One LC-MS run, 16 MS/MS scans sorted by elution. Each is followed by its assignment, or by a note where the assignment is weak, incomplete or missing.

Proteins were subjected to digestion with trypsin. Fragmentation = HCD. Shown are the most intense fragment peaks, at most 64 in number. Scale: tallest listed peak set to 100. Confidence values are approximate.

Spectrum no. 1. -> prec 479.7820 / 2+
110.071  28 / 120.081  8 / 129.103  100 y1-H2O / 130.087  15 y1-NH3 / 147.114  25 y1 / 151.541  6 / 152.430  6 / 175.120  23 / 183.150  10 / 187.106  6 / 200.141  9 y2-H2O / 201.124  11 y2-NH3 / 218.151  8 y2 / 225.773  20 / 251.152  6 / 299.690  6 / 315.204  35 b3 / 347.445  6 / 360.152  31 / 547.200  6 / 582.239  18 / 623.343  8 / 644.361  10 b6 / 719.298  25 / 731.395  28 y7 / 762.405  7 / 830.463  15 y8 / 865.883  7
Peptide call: KVSSLEPAK
Posterior probability: 99%
Alternative assignments: nothing close

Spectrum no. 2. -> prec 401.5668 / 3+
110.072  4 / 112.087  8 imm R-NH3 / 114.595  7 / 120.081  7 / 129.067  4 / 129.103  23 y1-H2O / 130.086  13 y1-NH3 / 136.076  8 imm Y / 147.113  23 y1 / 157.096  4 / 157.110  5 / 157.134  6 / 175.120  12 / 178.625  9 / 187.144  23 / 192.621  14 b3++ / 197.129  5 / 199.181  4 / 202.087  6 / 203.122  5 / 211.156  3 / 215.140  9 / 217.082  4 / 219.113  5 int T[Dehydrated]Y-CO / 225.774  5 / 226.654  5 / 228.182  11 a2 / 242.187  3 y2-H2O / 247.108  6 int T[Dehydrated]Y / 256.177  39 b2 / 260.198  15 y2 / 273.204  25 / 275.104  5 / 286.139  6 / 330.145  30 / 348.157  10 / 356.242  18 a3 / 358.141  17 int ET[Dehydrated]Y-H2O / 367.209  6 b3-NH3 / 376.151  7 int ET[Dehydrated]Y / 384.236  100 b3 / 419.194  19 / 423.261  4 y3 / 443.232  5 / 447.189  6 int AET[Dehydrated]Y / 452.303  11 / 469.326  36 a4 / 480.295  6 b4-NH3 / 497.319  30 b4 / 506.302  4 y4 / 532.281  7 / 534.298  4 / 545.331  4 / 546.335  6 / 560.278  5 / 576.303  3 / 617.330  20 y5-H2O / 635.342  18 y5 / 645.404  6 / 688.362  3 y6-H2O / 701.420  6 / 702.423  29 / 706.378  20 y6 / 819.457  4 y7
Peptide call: RVQLAET[Dehydrated]YLK
Posterior probability: 80%
Alternative assignments: RVQLAE[Dehydrated]TYLK (10%)

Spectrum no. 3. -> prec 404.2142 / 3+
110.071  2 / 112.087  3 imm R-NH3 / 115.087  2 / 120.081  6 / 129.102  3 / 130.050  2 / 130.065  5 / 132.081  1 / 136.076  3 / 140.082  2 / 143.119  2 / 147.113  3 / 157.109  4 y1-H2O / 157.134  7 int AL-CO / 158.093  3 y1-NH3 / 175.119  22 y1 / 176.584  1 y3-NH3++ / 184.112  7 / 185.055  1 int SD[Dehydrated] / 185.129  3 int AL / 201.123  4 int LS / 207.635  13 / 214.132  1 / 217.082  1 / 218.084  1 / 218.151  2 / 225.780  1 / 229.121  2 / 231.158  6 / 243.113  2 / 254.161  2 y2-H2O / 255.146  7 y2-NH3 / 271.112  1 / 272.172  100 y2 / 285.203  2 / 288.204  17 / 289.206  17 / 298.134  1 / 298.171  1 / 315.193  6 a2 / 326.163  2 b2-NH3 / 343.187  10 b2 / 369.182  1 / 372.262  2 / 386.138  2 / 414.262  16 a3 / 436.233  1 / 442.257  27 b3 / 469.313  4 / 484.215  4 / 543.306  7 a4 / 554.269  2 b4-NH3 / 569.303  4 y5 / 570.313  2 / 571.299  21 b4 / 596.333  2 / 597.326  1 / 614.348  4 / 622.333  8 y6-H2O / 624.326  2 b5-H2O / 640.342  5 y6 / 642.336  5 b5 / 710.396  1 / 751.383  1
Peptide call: RWVEALSD[Dehydrated]PR
Posterior probability: 70%
Alternative assignments: RWVEALS[Dehydrated]DPR (20%)

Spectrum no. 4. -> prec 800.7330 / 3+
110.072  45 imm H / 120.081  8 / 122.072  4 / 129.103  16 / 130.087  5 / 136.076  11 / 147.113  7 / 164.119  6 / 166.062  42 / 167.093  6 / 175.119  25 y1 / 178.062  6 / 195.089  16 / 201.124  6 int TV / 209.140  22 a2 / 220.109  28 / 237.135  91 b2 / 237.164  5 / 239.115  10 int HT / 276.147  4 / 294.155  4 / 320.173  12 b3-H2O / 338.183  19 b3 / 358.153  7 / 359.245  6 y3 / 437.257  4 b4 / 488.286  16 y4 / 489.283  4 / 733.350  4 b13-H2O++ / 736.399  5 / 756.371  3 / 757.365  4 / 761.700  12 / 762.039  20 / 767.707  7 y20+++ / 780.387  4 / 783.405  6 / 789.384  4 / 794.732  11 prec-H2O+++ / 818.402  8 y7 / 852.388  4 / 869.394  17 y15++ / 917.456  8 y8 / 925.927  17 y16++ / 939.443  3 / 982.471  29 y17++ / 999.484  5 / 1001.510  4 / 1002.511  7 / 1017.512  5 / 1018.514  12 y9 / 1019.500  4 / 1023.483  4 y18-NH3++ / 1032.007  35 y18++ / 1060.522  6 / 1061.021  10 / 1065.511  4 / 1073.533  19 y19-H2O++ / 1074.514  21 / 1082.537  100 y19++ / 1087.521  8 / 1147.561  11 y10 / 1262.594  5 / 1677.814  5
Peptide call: VHTVLISTQHDETVTNDEIAR and a sodium ion in place of a proton (+21.982 Da), position not fixed by the fragments
Posterior probability: 90%
Alternative assignments: nothing close

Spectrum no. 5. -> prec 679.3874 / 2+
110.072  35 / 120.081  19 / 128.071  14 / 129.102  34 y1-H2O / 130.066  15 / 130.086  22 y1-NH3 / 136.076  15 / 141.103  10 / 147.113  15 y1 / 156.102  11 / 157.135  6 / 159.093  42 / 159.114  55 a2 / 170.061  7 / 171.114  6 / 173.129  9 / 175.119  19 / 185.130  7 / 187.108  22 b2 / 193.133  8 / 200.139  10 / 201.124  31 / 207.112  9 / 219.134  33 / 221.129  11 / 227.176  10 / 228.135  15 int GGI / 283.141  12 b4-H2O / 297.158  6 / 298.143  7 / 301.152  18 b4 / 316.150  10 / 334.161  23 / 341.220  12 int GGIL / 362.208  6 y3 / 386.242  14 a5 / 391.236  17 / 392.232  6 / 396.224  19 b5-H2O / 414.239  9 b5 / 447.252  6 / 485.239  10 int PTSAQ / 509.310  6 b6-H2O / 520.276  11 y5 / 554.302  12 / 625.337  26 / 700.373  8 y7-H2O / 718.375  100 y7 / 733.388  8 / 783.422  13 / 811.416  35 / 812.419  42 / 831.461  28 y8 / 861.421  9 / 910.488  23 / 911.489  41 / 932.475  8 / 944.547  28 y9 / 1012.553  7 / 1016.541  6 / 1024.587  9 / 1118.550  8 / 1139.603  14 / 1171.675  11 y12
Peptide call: SVGGILLPTSAQSK
Posterior probability: 99%
Alternative assignments: nothing close

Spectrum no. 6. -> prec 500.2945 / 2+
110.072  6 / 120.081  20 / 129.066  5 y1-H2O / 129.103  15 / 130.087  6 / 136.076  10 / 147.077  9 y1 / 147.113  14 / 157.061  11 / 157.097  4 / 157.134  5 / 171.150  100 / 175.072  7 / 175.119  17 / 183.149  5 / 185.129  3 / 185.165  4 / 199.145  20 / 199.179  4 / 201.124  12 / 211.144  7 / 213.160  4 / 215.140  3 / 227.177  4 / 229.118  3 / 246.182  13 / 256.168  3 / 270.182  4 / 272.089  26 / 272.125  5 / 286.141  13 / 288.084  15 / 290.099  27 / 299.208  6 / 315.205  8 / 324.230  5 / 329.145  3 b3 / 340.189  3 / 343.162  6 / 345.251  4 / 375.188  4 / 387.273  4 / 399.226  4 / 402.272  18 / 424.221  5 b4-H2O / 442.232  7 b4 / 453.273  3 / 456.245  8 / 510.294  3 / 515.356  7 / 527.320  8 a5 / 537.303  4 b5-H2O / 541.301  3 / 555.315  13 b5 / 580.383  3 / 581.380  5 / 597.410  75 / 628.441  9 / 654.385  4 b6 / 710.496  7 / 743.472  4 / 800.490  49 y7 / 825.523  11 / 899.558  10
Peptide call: QAELLVKAQ
Posterior probability: 65%
Alternative assignments: LDGGQLVAVK (15%)

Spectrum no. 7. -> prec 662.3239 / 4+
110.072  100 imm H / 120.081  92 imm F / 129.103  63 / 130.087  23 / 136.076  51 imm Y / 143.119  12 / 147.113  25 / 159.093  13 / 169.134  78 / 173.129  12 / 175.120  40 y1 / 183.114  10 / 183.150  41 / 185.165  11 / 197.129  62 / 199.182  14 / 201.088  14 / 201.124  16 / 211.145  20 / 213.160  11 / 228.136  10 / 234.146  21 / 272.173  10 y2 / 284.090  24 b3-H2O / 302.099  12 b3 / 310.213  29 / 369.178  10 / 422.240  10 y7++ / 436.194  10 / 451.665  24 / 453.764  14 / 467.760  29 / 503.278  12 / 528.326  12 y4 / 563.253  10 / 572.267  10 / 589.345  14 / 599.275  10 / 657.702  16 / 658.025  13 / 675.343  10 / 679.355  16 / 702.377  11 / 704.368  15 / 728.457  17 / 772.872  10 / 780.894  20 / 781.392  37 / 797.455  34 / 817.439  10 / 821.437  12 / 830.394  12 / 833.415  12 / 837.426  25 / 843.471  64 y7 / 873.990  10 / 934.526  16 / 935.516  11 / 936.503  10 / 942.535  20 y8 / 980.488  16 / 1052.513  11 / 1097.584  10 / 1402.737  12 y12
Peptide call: EGDLPLYGFHDPESFVN[Deamidated]SIQKPR
Posterior probability: 90%
Alternative assignments: nothing close

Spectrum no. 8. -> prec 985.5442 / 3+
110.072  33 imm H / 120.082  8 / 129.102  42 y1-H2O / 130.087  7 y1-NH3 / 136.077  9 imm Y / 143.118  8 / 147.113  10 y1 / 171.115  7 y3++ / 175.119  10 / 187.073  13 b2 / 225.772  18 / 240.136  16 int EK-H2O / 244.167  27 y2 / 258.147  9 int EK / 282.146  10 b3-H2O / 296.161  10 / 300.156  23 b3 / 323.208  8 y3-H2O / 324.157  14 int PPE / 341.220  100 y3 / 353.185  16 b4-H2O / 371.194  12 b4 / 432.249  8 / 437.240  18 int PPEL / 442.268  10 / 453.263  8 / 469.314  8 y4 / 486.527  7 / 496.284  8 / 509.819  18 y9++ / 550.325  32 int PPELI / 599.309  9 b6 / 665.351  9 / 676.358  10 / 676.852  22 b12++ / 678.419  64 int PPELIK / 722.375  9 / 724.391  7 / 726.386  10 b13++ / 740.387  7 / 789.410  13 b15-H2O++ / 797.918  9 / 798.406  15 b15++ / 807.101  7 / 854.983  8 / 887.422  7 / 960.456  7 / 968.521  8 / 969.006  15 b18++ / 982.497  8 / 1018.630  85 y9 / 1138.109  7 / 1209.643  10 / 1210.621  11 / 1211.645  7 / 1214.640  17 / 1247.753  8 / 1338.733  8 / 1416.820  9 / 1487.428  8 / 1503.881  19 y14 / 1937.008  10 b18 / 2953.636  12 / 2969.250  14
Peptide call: EGIAVEKPIYN[Deamidated]HVSGLLDPPELIKPPK
Posterior probability: 70%
Alternative assignments: nothing close

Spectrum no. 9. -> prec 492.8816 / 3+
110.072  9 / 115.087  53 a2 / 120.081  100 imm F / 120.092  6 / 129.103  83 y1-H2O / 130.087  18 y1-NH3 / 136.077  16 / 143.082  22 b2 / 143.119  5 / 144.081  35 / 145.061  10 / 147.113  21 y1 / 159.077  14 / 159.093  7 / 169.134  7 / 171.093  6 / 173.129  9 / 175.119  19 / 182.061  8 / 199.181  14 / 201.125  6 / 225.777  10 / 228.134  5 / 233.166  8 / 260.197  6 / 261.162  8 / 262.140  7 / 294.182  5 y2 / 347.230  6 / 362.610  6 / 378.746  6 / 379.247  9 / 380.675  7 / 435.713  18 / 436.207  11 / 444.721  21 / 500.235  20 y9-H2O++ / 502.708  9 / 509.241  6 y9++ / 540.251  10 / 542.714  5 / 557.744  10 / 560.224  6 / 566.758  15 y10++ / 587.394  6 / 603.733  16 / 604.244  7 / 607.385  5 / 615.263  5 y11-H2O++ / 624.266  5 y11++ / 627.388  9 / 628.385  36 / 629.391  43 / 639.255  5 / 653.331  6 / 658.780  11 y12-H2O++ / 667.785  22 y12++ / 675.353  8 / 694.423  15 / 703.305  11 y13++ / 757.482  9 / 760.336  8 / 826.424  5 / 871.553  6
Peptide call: AASDDEPFAGLAFK + a calcium ion in place of two protons (+37.947 Da) (site open)
Posterior probability: 90%
Alternative assignments: nothing close

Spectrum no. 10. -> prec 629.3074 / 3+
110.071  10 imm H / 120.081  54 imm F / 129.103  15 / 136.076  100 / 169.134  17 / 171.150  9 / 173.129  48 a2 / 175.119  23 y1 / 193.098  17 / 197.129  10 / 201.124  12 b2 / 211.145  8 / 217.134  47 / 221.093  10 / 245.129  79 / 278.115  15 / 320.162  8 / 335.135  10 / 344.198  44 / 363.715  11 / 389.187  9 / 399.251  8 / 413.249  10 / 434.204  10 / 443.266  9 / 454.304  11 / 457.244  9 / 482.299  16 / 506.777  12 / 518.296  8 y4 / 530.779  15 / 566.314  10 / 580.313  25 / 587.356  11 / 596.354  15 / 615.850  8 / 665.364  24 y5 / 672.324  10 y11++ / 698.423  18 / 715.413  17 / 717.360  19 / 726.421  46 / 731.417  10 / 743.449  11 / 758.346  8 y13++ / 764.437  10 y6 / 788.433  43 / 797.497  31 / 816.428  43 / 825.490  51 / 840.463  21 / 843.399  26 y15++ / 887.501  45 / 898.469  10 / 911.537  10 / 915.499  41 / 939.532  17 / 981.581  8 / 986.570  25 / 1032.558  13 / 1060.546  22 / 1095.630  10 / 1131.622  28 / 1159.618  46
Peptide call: SLGLGDHDFSAVFETIR plus a sodium ion in place of a proton (+21.982 Da), site not determined
Posterior probability: 40%
Alternative assignments: nothing close

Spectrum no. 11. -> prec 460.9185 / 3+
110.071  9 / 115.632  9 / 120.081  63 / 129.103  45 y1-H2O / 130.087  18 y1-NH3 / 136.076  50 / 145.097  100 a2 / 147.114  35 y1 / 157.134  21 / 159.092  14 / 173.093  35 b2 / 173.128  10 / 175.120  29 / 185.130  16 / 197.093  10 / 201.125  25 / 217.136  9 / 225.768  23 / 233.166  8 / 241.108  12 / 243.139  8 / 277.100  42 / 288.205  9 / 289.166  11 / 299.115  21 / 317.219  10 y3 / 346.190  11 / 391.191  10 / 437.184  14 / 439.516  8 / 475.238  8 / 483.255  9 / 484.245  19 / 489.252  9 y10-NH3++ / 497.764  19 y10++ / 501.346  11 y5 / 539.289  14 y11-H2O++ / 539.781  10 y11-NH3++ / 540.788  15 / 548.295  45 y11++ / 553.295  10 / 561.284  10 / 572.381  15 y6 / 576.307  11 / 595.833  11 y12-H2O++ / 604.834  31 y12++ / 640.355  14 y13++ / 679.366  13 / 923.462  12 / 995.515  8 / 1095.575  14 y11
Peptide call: TALTGDIVALAGLK plus a calcium ion in place of two protons (+37.947 Da), site not determined
Posterior probability: 90%
Alternative assignments: nothing close

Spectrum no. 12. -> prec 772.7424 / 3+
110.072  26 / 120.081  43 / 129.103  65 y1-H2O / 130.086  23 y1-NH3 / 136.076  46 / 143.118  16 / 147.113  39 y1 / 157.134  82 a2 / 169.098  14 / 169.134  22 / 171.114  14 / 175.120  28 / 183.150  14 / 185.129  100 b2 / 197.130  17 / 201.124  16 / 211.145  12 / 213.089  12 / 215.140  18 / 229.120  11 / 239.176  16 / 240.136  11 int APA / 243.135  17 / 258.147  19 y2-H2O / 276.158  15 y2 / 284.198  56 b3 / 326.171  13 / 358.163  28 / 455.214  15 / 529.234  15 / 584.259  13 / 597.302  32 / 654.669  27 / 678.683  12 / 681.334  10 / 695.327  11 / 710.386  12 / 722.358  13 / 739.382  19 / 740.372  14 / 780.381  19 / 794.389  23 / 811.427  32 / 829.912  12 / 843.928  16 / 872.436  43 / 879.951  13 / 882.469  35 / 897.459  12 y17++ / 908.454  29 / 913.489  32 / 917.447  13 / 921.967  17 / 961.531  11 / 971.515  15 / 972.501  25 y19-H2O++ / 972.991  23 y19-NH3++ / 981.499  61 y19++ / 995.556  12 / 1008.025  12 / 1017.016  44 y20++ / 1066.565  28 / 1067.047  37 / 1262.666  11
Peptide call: ALVAPASLIAQNAGIEGEVVVEK with a calcium ion in place of two protons (+37.947 Da) (unlocalised)
Posterior probability: 40%
Alternative assignments: nothing close

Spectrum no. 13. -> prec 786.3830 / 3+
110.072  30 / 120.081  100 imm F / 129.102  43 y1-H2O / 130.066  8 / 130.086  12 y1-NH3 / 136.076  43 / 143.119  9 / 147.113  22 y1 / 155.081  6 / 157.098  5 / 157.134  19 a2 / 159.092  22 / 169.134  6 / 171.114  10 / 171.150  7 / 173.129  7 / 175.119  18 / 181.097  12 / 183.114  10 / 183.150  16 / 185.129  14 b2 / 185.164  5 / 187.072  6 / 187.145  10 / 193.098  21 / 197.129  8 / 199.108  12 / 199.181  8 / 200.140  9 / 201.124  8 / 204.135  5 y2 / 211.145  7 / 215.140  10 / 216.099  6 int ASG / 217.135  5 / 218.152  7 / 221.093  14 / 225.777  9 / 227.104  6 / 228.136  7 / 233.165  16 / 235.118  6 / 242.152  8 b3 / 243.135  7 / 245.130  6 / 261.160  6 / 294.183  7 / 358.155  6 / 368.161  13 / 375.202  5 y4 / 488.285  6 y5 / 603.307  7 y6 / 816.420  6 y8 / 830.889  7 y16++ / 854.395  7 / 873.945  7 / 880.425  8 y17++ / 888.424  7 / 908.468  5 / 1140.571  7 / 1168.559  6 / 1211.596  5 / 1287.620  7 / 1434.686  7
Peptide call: LAGENIVFASGSPFENVDLGNGK with a sodium ion in place of a proton (+21.982 Da) (unlocalised)
Posterior probability: 40%
Alternative assignments: nothing close

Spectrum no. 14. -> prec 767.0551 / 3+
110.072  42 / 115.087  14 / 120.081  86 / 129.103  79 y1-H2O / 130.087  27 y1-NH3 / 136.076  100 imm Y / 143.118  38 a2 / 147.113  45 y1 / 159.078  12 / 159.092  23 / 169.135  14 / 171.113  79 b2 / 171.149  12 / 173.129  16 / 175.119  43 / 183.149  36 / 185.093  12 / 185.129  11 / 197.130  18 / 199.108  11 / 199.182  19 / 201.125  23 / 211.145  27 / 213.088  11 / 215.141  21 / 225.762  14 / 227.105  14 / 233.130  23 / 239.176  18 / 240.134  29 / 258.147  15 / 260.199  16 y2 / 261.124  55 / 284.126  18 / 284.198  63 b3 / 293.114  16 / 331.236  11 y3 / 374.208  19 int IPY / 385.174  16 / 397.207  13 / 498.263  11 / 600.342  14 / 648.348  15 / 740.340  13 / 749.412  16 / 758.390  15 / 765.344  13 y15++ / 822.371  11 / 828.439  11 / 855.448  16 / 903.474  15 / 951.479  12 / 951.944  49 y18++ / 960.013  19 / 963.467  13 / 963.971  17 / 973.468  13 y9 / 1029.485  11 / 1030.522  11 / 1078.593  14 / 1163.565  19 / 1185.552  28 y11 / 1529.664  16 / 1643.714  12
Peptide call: VALIPYITAGDPDMSTTAEALK + a sodium ion in place of a proton (+21.982 Da) (site open)
Posterior probability: 40%
Alternative assignments: nothing close

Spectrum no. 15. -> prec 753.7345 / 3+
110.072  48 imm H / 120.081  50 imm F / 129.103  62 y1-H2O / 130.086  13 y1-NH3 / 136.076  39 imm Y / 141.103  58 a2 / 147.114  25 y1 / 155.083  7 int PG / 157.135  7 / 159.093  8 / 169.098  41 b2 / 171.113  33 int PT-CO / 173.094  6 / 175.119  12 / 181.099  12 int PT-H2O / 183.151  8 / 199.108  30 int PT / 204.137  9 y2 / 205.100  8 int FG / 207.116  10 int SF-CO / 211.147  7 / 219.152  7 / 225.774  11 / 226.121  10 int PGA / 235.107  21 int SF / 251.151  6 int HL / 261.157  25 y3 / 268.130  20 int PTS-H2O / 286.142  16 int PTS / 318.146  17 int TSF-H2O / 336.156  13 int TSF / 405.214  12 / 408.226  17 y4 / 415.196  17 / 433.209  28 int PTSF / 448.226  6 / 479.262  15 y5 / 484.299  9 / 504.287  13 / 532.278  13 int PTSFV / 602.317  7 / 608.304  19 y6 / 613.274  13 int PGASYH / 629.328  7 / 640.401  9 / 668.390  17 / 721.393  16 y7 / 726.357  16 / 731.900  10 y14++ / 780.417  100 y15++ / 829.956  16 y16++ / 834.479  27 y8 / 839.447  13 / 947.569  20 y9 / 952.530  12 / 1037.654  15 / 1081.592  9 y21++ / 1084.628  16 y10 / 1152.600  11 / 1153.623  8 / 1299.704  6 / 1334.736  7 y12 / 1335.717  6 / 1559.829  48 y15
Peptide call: PAPTSFVPGASYHLLIEAFGGK
Posterior probability: 99%
Alternative assignments: nothing close

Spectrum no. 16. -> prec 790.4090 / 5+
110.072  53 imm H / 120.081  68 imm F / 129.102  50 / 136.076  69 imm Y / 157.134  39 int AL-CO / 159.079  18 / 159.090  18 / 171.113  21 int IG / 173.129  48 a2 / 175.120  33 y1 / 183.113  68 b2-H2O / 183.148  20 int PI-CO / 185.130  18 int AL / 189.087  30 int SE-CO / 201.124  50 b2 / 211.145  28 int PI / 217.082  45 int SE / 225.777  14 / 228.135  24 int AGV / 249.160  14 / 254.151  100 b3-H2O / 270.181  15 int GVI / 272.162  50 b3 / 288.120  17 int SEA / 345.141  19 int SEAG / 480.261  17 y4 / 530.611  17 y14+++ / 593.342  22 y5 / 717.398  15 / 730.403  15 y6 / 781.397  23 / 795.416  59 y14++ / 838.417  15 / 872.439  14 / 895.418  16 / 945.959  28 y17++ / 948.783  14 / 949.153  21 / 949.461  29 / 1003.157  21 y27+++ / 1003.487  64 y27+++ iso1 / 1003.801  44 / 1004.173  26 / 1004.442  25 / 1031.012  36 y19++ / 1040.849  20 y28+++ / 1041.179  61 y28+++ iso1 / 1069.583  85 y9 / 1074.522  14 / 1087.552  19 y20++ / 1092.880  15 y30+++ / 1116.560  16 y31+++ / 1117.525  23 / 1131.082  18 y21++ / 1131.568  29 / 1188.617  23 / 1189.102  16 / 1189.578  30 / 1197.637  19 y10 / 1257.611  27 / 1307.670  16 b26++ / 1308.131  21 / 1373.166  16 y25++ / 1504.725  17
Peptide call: ISALSEAGVIYVM[Oxidation]THVSIGLGEDGPTHQPIEHLASFR
Posterior probability: 70%
Alternative assignments: nothing close